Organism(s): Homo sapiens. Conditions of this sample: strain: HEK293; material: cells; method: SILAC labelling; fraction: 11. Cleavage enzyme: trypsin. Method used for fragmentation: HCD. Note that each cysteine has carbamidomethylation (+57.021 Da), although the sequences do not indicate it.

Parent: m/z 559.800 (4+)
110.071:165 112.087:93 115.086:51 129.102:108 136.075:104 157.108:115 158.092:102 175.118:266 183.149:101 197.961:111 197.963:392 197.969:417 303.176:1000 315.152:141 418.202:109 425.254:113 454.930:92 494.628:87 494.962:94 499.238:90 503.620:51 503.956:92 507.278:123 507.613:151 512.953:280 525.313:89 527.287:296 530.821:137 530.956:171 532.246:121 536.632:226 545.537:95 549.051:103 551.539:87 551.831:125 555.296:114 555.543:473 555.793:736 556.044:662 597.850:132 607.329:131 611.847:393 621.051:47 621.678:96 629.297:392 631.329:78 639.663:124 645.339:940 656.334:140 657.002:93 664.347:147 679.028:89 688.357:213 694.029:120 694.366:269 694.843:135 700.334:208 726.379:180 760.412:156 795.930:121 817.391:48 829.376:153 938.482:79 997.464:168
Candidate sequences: {"RLAPSPARPRHPAEAPNN[Deamidated]GAR": "secure"}
Calculated mass: 2235.1733 Da
Share of listed intensity explained: 66%
Matched peaks:
110.071 → imm. H
112.087 → imm. R-17
157.108 → y1-18
158.092 → y1-17
175.118 → y1
303.176 → y3
315.152 → y6(2+)
418.202 → y4
425.254 → b8(2+)
499.238 → y10(2+)
512.953 → b14(3+)
525.313 → b5
532.246 → y5
536.632 → b15(3+)
551.831 → b10(2+)
555.296 → parent-18(4+)
555.543 → parent-17(4+)
555.793 → parent-17(4+) isotope
556.044 → parent-17(4+) 2nd isotope
611.847 → b11-17(2+)
629.297 → y6
645.339 → b18(3+)
656.334 → y19(3+)
664.347 → b19(3+)
694.029 → y20(3+)
694.366 → y20(3+) isotope
700.334 → y7
760.412 → b14-17(2+)
795.930 → b15-17(2+)
829.376 → y8
997.464 → y10